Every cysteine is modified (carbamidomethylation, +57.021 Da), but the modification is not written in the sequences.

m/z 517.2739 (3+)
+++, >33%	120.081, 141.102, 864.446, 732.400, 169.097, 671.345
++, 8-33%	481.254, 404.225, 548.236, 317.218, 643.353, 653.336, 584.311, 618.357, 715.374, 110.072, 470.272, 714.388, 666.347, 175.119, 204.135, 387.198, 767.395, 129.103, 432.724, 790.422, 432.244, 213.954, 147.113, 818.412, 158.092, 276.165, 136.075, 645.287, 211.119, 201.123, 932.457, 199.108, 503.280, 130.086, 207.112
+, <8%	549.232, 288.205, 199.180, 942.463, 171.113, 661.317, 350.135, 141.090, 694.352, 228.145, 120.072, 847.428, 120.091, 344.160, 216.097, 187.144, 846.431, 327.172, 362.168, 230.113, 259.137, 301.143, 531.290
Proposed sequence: ARLENSFNTLQTR
Confidence: 0.99
Modifications: none
Elemental formula: C65H108N22O22
Matched intensity: 46%
Bond coverage: 9 of 12
Source protein: F-actin cross-linking protein (DPMN_090261, A0A9D4KXE1)
Protein's organism: Dreissena polymorpha
Order not shown by the fragments: A1-R2, L3-E4, T9-L10
Peak assignments: 120.081 (immonium F) | 158.092 (y1-NH3) | 175.119 (y1) | 211.119 (b2-NH3) | 216.097 (int(NT)) | 228.145 (b2) | 230.113 (int(QT)) | 259.137 (y2-NH3) | 276.165 (y2) | 327.172 (b6-H2O^2) | 387.198 (y3-NH3) | 404.225 (y3) | 470.272 (b4) | 584.311 (b5) | 618.357 (y5) | 643.353 (a6) | 653.336 (b6-H2O) | 671.345 (b6) | 714.388 (y6-H2O) | 715.374 (y6-NH3) | 732.400 (y6) | 790.422 (a7) | 818.412 (b7) | 932.457 (b8)

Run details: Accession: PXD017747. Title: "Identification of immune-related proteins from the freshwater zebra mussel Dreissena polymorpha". The sample was obtained from Dreissena polymorpha. The digesting enzyme was trypsin. Run on Q Exactive HF.